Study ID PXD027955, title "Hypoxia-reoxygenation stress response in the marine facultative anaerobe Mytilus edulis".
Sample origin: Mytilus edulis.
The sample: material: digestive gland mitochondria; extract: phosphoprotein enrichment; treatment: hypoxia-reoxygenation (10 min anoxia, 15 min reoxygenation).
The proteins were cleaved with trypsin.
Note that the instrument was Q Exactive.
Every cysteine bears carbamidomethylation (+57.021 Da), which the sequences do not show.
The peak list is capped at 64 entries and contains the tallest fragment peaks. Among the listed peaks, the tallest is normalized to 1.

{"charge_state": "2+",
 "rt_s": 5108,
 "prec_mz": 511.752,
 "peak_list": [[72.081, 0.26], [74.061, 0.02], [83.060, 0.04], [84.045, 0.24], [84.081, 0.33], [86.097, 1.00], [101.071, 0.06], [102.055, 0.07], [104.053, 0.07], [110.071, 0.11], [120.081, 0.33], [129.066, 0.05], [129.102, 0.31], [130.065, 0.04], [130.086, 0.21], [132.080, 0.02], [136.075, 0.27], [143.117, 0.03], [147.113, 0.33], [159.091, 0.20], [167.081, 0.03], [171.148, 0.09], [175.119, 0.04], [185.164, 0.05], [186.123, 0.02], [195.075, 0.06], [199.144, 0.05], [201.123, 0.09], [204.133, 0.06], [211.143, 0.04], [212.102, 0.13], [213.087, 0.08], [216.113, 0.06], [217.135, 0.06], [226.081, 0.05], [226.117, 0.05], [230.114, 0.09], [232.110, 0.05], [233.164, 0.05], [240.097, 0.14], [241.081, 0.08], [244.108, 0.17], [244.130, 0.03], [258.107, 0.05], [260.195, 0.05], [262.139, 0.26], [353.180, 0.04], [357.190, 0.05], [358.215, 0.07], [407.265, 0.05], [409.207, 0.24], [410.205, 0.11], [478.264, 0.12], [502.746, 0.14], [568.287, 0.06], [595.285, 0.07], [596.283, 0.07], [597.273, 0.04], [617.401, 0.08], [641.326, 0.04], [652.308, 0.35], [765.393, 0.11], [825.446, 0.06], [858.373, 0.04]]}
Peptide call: QEIGWFDK
Assignment confidence: 99%
Other contenders: nothing close
Mods: none | Elemental formula: C48H67N11O14 | Theoretical neutral mass: 1021.4869 Da | Backbone bonds with an ion: 6 of 7 | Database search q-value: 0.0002 | Order not fixed by the main ion series: Q1-E2
Peak labels: {"y1": 147.11, "y2": 262.14, "y3": 409.21, "y4": 595.29, "y5": 652.31, "y6": 765.39, "b2": 258.11, "y1-H2O": 129.10, "y1-NH3": 130.09, "y2-H2O": 244.13, "b2-H2O": 240.10, "b2-NH3": 241.08, "b3-H2O": 353.18, "b4-H2O": 410.21, "b5-H2O": 596.28, "b7-H2O": 858.37, "a1": 101.07, "a2": 230.11, "prec-H2O++": 502.75, "internal GW-CO": 216.11, "internal GW": 244.11, "internal IGW": 357.19, "E-H2O immonium": 84.05, "K-NH3 immonium": 84.08, "L/I immonium": 86.10, "E immonium": 102.06, "F immonium": 120.08, "W immonium": 159.09}